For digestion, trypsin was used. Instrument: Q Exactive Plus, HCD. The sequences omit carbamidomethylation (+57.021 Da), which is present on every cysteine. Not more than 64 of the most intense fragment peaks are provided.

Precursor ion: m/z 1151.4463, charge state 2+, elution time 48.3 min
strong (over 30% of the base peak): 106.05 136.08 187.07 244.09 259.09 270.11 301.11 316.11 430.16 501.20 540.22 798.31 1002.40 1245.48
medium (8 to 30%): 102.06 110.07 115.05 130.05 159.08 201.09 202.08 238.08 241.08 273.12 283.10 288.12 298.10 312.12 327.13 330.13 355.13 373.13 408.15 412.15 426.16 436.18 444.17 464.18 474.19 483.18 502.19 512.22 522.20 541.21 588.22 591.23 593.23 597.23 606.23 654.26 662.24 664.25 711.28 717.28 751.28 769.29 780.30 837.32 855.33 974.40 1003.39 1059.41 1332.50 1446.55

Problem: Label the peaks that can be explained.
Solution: 102.06 -> E immonium; 106.05 -> y1; 110.07 -> H immonium; 115.05 -> b2; 136.08 -> Y immonium; 159.08 -> y2-H2O; 187.07 -> int GE; 201.09 -> int EA; 202.08 -> b3; 241.08 -> int EE-H2O; 244.09 -> int GGE; 259.09 -> int EE; 288.12 -> y3-H2O; 298.10 -> int GEE-H2O; 301.11 -> int GGGE; 312.12 -> int EEA-H2O; 316.11 -> int GEE; 330.13 -> int EEA; 373.13 -> int GGEE; 474.19 -> y5-H2O; 512.22 -> a7; 522.20 -> b7-H2O; 540.22 -> b7; 588.22 -> y7-H2O; 597.23 -> b8; 606.23 -> y7; 654.26 -> b9; 711.28 -> b10; 751.28 -> y8-H2O; 769.29 -> y8; 780.30 -> b11-H2O; 798.31 -> b11; 837.32 -> b12-H2O; 855.33 -> b12; 974.40 -> a13; 1002.40 -> b13; 1059.41 -> b14; 1245.48 -> b16; 1332.50 -> b17; 1446.55 -> b19

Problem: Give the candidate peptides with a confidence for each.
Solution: GGSGGSHGGGSGFGGESGGSYGGGEEAS [99%]

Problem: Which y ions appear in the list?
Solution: y1, y7 and y8.